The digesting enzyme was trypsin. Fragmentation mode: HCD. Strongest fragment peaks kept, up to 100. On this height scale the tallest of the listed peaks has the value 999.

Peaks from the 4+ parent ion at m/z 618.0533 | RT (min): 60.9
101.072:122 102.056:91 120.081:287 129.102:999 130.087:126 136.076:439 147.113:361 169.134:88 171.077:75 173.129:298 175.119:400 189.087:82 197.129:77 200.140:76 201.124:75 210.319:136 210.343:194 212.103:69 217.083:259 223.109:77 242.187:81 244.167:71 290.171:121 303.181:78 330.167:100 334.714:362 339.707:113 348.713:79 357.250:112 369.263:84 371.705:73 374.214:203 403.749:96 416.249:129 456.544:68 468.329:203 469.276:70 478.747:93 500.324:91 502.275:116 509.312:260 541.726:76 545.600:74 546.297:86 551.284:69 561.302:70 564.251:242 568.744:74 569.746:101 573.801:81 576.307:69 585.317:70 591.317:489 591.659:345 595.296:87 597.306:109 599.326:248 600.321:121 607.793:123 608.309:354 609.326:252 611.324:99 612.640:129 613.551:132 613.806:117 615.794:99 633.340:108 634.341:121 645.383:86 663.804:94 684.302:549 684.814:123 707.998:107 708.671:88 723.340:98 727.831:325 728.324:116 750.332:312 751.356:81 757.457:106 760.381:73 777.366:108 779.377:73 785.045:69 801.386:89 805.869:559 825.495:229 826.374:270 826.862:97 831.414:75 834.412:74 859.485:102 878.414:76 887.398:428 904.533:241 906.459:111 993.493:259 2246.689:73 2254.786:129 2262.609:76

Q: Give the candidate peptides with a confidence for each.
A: RNKPTVYGVSPNYDKWEMER (very strong)

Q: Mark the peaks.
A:
102.056	imm. E
136.076	imm. Y
175.119	y1
290.171	b5-H2O^2+
339.707	b6-H2O^2+
348.713	b6^2+
456.544	y10^3+
564.251	y4
569.746	y8-H2O^2+
591.317	b11-H2O^2+
600.321	b11^2+
613.551	precursor-H2O^4+
613.806	precursor-NH3^4+
684.302	y10^2+
727.831	y11^2+
750.332	y5
777.366	y12^2+
805.869	y13^2+
859.485	b7
878.414	y6
887.398	y14^2+

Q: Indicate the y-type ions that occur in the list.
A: y1, y4, y5, y6, y10, y11, y12, y13 and y14.

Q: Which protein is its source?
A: Tyrosine-protein kinase ABL1 (ABL1, P00519), residues 220 to 239.

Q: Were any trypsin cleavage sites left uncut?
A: 2 altogether: after R1 and K15.

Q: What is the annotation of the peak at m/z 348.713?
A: The annotation at m/z 348.713 is b6^2+, which stands for the first 6 residues (RNKPTV), charge 2+.